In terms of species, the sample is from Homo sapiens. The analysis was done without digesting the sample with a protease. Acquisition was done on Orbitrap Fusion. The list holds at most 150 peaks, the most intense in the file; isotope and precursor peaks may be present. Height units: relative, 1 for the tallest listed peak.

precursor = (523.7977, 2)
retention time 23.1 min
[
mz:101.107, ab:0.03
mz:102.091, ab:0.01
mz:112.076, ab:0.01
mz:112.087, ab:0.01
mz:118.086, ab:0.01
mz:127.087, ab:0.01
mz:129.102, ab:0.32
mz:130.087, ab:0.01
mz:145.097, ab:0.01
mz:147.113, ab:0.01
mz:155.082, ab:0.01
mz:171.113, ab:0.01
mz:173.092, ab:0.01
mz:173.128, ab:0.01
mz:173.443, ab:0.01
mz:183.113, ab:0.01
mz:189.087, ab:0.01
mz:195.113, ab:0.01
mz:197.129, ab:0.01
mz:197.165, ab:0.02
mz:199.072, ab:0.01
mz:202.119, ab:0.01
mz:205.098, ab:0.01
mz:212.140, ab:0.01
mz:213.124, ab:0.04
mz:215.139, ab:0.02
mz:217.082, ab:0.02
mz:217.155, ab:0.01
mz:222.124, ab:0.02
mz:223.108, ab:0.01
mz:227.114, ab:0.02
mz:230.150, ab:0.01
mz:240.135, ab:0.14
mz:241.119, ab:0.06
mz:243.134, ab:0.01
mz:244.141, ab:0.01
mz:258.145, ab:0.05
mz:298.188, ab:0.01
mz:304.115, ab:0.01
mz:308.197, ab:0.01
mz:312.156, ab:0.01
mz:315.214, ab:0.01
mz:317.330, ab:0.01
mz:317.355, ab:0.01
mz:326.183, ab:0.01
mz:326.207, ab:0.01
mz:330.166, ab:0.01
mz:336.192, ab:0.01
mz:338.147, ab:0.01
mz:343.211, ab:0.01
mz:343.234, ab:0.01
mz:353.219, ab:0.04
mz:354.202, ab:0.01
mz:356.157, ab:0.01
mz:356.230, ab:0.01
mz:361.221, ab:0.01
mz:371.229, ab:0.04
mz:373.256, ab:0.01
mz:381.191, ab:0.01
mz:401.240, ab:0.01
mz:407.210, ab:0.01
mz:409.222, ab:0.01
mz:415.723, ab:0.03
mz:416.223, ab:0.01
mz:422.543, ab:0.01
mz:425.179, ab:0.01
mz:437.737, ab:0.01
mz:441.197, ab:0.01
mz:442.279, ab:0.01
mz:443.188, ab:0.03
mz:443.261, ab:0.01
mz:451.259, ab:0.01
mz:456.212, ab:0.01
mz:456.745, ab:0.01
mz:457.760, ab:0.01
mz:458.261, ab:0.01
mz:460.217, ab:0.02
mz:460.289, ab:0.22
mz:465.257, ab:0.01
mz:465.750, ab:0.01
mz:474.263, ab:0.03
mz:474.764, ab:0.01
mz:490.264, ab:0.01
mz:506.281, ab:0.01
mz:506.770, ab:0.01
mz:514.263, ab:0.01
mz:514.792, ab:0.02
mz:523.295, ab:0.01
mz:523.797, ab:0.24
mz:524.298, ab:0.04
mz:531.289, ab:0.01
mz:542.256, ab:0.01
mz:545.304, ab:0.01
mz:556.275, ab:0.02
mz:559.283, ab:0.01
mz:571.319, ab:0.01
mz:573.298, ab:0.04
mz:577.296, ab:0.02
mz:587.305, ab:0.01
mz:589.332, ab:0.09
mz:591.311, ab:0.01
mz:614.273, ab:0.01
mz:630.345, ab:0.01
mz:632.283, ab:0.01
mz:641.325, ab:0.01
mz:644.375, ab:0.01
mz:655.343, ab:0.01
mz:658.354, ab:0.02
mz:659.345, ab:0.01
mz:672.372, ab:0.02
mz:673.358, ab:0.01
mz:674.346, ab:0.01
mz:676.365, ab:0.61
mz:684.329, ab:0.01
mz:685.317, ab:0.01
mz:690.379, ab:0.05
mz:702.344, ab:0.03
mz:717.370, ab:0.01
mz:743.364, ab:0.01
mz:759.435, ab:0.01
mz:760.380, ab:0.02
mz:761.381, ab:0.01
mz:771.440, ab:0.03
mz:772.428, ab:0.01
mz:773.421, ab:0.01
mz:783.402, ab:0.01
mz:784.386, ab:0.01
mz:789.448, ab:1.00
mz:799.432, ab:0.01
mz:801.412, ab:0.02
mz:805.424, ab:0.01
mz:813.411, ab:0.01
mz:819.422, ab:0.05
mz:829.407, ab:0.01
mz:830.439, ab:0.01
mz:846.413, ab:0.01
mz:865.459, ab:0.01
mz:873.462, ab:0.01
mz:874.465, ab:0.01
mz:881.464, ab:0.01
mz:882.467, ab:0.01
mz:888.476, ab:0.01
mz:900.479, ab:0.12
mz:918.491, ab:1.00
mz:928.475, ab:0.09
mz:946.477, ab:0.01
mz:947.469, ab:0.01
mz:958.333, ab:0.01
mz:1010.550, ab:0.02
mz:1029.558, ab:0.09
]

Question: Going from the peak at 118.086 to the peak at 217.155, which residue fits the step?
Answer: Delta = 99.069; match: valine (V) (residue mass 99.068).

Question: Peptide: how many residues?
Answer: A total of 9 residues.

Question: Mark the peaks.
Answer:
- 101.107: a1
- 112.087: immonium R-NH3
- 118.086: y1
- 189.087: int. SE-CO
- 199.072: int. SE-H2O
- 215.139: int. EI-CO
- 217.082: int. SE
- 217.155: y2
- 230.150: a2
- 240.135: b2-H2O
- 241.119: b2-NH3
- 243.134: int. EI
- 244.141: int. SR
- 258.145: b2
- 304.115: int. SES
- 312.156: int. EIS-H2O
- 330.166: int. EIS
- 343.211: int. SRV
- 343.234: a3
- 353.219: b3-H2O
- 354.202: b3-NH3
- 356.230: y3-NH3
- 371.229: b3
- 373.256: y3
- 407.210: b7-NH3(2+)
- 415.723: b7(2+)
- 416.223: b7(2+)+i
- 442.279: y4-H2O
- 443.261: y4-NH3
- 456.745: b8-NH3(2+)
- 458.261: b4
- 460.217: int. SESR
- 460.289: y4
- 465.257: b8(2+)
- 514.792: precursor-H2O(2+)
- 523.797: precursor(2+)
- 524.298: precursor(2+)+i
- 571.319: y5-H2O
- 587.305: b5
- 589.332: y5
- 658.354: y6-H2O
- 676.365: y6
- 771.440: y7-H2O
- 772.428: y7-NH3
- 789.448: y7
- 813.411: b7-NH3
- 830.439: b7
- 900.479: y8-H2O
- 918.491: y8

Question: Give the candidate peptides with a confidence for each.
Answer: KEISESRVV, probability 0.99

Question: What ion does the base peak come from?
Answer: m/z 918.491 = y8; the last 8 residues (EISESRVV), charge 1+.

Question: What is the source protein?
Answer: Nucleosome-remodeling factor subunit BPTF (BPTF, Q12830), residues 1550 to 1558.

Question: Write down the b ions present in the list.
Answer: b2, b3, b4, b5, b7 and b8.